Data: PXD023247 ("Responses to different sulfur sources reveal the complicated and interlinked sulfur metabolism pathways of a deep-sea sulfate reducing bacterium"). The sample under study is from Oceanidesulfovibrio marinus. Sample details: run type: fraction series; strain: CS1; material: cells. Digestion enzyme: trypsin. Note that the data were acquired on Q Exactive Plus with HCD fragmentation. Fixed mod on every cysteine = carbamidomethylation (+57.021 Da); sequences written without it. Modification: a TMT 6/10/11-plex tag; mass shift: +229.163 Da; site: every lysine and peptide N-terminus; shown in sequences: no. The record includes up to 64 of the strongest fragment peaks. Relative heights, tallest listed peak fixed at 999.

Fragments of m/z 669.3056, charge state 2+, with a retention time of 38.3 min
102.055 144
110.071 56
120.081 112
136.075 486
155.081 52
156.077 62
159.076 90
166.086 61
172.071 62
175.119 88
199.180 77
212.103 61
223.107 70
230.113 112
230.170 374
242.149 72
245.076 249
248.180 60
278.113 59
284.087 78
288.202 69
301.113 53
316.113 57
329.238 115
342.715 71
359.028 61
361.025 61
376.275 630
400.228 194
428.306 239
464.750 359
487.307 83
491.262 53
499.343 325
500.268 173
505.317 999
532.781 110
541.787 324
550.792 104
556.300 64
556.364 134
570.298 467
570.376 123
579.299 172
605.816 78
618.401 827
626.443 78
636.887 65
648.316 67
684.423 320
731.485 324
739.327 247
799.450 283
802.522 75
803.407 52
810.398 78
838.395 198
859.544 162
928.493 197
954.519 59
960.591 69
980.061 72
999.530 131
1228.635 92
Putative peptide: YADCVYNGF, likely
Measured neutral mass: 1336.597 Da
Fragment ions:
102.055 144 none
110.071 56 none
120.081 112 immonium F
136.075 486 immonium Y
155.081 52 none
156.077 62 none
159.076 90 none
166.086 61 y1
172.071 62 none
175.119 88 none
199.180 77 none
212.103 61 none
223.107 70 y2
230.113 112 none
230.170 374 cleaved tag
242.149 72 none
245.076 249 none
248.180 60 none
278.113 59 none
284.087 78 none
288.202 69 none
301.113 53 none
316.113 57 none
329.238 115 none
342.715 71 none
359.028 61 none
361.025 61 none
376.275 630 none
400.228 194 none
428.306 239 none
464.750 359 none
487.307 83 none
491.262 53 none
499.343 325 none
500.268 173 none
505.317 999 none
532.781 110 none
541.787 324 none
550.792 104 none
556.300 64 none
556.364 134 none
570.298 467 none
570.376 123 none
579.299 172 b3
605.816 78 none
618.401 827 none
626.443 78 none
636.887 65 none
648.316 67 none
684.423 320 none
731.485 324 none
739.327 247 b4
799.450 283 none
802.522 75 none
803.407 52 none
810.398 78 a5
838.395 198 b5
859.544 162 none
928.493 197 none
954.519 59 none
960.591 69 none
980.061 72 none
999.530 131 none
1228.635 92 none